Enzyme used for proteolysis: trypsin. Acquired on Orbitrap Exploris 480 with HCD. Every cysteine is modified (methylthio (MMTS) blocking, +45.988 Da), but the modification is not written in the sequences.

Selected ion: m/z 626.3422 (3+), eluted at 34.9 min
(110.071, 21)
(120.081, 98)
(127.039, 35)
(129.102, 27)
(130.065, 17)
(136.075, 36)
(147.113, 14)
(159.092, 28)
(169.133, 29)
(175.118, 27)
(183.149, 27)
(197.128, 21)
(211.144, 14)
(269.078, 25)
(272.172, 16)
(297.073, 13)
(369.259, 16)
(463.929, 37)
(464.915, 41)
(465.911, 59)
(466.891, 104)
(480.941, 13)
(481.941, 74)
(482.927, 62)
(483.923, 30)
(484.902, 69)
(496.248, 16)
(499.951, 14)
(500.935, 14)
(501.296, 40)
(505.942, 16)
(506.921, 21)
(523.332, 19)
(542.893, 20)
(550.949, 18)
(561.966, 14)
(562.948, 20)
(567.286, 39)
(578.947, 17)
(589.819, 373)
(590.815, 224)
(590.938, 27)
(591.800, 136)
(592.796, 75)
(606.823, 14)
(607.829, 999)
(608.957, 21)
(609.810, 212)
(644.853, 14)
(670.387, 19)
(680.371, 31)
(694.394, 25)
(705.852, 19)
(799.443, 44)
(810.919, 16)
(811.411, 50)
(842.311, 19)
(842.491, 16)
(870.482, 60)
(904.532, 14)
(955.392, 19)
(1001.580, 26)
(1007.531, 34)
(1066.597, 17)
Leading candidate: RLVPGFEAPVMLAYSAR
Confidence: 99%
Close rivals: none in contention
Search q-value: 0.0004
Order not shown by the fragments: R1-V3, P4-G5, F6-E7, P9-V10, Y14-A16
Marked peaks:
- y1, 175.118
- y4, 496.248
- y5, 567.286
- y6, 680.371
- y7, 811.411
- y9, 1007.531
- b3, 369.259
- b5, 523.332
- b7, 799.443
- b8, 870.482
- b10, 1066.597
- b11-NH3++, 590.815
- imm F, 120.081
- imm Y, 136.075